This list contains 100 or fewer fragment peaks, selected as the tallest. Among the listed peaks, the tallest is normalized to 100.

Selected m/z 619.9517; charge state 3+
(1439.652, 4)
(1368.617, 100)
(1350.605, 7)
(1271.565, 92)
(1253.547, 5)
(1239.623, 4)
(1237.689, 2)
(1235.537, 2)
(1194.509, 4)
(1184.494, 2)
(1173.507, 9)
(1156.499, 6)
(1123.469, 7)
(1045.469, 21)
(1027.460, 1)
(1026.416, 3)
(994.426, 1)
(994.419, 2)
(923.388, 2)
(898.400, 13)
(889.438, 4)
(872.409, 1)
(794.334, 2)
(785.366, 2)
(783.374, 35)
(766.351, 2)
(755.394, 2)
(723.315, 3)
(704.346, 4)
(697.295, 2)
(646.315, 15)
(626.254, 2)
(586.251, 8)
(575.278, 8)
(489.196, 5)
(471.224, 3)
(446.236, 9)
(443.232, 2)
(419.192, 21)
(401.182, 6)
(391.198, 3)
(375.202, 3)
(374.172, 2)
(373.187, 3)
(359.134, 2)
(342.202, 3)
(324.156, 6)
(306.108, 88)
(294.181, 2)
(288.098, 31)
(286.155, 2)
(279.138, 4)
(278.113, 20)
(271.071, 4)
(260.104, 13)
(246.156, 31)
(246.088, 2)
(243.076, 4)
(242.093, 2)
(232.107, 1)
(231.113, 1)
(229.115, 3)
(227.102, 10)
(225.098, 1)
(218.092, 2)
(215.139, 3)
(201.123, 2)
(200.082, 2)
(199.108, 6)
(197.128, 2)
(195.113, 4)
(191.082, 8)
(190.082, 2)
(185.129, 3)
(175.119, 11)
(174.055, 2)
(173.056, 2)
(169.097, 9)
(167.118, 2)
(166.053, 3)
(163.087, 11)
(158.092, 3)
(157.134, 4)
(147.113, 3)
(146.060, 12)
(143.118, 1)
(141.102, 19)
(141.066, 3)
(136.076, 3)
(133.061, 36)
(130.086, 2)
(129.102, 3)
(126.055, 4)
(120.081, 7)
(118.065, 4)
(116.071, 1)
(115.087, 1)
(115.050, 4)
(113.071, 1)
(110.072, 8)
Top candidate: DW(+3.99)IAPPEFDHAEAEAR
Reliability: fairly high
Theoretical neutral mass: 1856.8329 Da
Precursor mass error: +0.2 ppm
Backbone bonds with an ion: 13 of 15
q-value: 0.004
Measured neutral mass: 1856.833 Da
Order not fixed by the main ion series: D1-W2, P6-E7
Fragment annotation:
1368.617	y12
1271.565	y11
306.108	b2
783.374	y7
246.156	y2
288.098	b2-H2O
1045.469	y9
419.192	b3
278.113	a2
141.102	AP-CO internal
646.315	y6
898.400	y8
175.119	y1
227.102	PE internal
169.097	AP internal
446.236	y4
575.278	y5
110.072	imm. H
586.251	PPEFD internal
120.081	imm. F
1350.605	y12-H2O
199.108	PE-CO internal
1156.499	y10-H2O
401.182	b3-H2O
324.156	PPE internal
1253.547	y11-H2O
489.196	PEFD internal
195.113	PP internal
1439.652	y13
279.138	y5-H2O²⁺
157.134	IA-CO internal
471.224	PPEF internal
185.129	IA internal
391.198	a3
158.092	y1-NH3
375.202	y3
697.295	PEFDHA internal
374.172	PEF internal
167.118	PP-CO internal
766.351	y7-NH3
626.254	PEFDH internal
1027.460	y9-H2O

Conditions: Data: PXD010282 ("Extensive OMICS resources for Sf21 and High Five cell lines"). The study's record names Spodoptera frugiperda and Trichoplusia ni. Recorded for this sample: strain: Sf21; material: cells; extract: tryptic peptides, high pH reversed-phase prefractionated; method: MaxQuant Andromeda peak list, HCD FTMS. Enzymatic digestion was performed using trypsin. Fragment peaks have been charge-reduced to 1+ wherever their charge could be determined.